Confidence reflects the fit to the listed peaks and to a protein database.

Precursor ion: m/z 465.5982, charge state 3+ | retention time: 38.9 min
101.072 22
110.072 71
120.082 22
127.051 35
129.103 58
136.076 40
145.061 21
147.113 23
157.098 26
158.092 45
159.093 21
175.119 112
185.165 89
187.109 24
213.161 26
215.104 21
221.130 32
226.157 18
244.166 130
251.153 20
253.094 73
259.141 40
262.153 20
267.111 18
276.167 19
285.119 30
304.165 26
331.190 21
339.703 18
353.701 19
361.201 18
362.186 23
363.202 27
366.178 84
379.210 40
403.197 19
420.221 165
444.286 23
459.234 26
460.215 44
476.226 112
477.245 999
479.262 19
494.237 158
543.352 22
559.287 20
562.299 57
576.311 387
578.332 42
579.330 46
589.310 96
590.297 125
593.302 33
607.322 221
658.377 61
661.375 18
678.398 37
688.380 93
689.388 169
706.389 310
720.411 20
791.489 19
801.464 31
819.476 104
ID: QIHDLVLVGGSTR (prob. 50%); else QIHDIVLVGGSTR (prob. 50%)
Labelled peaks (best match): y1 175.119; y2 276.167; y3 363.202; y4 420.221; y5 477.245; y6 576.311; b3 379.210; b4 494.237; b5 607.322; b5^2 304.165; b6 706.389; b6^2 353.701; b7 819.476; y1-17 158.092; y2-17 259.141; y4-17 403.197; y5-18 459.234; y5-17 460.215; y6-17 559.287; b3-18 361.201; b3-17 362.186; b4-18 476.226; b5-18 589.310; b5-17 590.297; b6-18 688.380; b7-18 801.464; a1 101.072; a5 579.330; a6 678.398; GS-18 internal 127.051; VG-28 internal 129.103; GS internal 145.061; VG internal 157.098; LV-28 internal 185.165; LV internal 213.161; IH internal 251.153; HD internal 253.094; IHD internal 366.178; IHDL internal 479.262; immonium H 110.072

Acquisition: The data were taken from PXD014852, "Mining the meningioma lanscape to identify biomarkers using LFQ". The sample was taken from Homo sapiens. Experimental condition: material: brain tumor tissue; clinical group: meningioma. Protease for the digest: trypsin. Fragmentation by HCD; spectra measured on Q Exactive.